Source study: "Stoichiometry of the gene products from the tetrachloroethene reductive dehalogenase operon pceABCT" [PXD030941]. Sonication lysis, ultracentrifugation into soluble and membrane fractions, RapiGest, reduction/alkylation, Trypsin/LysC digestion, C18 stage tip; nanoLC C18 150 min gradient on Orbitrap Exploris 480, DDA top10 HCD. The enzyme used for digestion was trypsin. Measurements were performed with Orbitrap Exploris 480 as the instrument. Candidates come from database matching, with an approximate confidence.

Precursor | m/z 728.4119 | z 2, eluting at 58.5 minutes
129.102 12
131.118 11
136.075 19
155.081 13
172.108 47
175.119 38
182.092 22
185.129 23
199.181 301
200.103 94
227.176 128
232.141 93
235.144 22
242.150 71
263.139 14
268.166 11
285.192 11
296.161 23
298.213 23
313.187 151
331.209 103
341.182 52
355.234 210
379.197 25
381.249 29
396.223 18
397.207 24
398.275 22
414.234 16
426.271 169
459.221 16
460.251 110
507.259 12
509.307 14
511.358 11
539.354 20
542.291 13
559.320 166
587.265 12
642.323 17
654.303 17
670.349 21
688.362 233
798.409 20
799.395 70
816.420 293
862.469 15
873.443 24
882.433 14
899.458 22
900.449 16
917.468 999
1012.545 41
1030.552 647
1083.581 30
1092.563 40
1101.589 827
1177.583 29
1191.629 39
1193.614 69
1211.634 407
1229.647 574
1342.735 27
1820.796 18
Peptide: IIQALTQEVEVGR
Assignment confidence: high
Formula: C63H110N18O21
Monoisotopic mass: 1454.8093 Da
Precursor mass error: -0.0 ppm
Matched intensity: 90%
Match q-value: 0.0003
Order not fixed by the main ion series: none
Identified fragments: {"int QA-CO": 172.108, "y1": 175.119, "int AL": 185.129, "a2": 199.181, "int QA": 200.103, "b2": 227.176, "y2": 232.141, "int IQ": 242.150, "int IQA": 313.187, "y3": 331.209, "b3": 355.234, "a4": 398.275, "int QALT": 414.234, "b4": 426.271, "y4": 460.251, "a5": 511.358, "b5": 539.354, "y5-NH3": 542.291, "y5": 559.320, "y6-H2O": 670.349, "y6": 688.362, "y7-H2O": 798.409, "y7-NH3": 799.395, "y7": 816.420, "y8-H2O": 899.458, "y8-NH3": 900.449, "y8": 917.468, "y9-H2O": 1012.545, "y9": 1030.552, "y10-H2O": 1083.581, "y10": 1101.589, "y11-H2O": 1211.634, "y11": 1229.647, "y12": 1342.735}